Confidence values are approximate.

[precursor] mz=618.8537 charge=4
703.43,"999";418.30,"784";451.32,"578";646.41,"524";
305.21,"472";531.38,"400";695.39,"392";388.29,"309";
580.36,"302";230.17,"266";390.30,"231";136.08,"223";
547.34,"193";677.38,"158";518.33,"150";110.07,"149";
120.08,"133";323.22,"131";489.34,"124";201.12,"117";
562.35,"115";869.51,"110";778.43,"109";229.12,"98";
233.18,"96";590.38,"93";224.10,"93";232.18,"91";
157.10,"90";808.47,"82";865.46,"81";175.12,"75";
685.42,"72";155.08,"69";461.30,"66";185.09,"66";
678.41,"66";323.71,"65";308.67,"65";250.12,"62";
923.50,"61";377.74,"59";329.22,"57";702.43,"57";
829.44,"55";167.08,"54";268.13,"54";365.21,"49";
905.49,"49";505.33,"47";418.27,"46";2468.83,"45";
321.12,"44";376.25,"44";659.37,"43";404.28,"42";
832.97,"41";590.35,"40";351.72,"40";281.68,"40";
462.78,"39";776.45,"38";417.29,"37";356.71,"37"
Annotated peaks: 155.08 is int GP; 157.10 is int PS-CO; 167.08 is int PS-H2O; 185.09 is int PS; 201.12 is int LD-CO; 229.12 is int LD; 281.68 is y2-H2O^2; 305.21 is intact tag; 390.30 is a1; 418.30 is b1; 451.32 is y1; 531.38 is b2; 562.35 is y2-H2O; 580.36 is y2; 646.41 is b3; 677.38 is y3-H2O; 678.41 is y6^2; 685.42 is b4-H2O; 695.39 is y3; 703.43 is b4; 776.45 is int K[TMTpro]DLD; 778.43 is int TEK[TMTpro]D; 808.47 is y4; 832.97 is b10^2; 869.51 is b6-H2O; 905.49 is y5-H2O; 923.50 is y5
Ranked matches:
* [TMTpro]-LLDGPSTEK[TMTpro]DLDEK[TMTpro] 99%
Modified residues: a TMTpro tag on the N-terminus, a TMTpro tag on K9 and a TMTpro tag on K14 | Elemental formula: C90[13C]21H185N19[15N]6O36 | Calculated mass: 2471.3941 Da | Backbone bonds with an ion: 10 of 13 | Protein: Transcription elongation factor A protein 1 (TCEA1, P23193) | Species: Homo sapiens | Neutral mass: 2471.386 Da | Residues whose order the peaks leave open: P5-E8

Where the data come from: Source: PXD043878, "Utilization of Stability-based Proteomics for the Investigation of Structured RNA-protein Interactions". Species sampled: Homo sapiens. Sample conditions: strain: LNCaP; material: nuclear lysate. Enzyme used for proteolysis: trypsin. Fragmentation was carried out by HCD, with Orbitrap Exploris 480 as the instrument.